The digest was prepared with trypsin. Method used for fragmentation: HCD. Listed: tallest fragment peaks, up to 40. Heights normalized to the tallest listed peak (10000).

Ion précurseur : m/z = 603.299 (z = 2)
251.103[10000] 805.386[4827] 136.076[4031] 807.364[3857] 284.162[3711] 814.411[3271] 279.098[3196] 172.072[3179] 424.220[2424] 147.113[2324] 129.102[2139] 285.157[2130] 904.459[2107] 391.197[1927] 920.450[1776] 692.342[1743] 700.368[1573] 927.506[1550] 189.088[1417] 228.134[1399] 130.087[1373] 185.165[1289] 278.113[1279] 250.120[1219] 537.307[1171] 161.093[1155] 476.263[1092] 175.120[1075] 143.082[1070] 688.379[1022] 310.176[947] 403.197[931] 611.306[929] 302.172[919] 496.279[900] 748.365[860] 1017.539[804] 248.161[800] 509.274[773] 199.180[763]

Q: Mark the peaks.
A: 129.102 is y1-H2O, 130.087 is y1-NH3, 136.076 is Y immonium, 147.113 is y1, 228.134 is int IN, 250.120 is int NY-CO, 251.103 is a2, 278.113 is int NY, 279.098 is b2, 310.176 is y2, 391.197 is int YIN, 424.220 is y3, 537.307 is y4, 700.368 is y5, 814.411 is y6

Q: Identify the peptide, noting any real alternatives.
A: DYINYINYK, probability 99%
Further peaks fit a co-eluting peptide: GNLIDSEGFPR, 2+, precursor 602.80. Ions: 172.072 is b2, 175.120 is y1, 285.157 is b3, 476.263 is y4, 692.342 is y6, 807.364 is y7, 920.450 is y8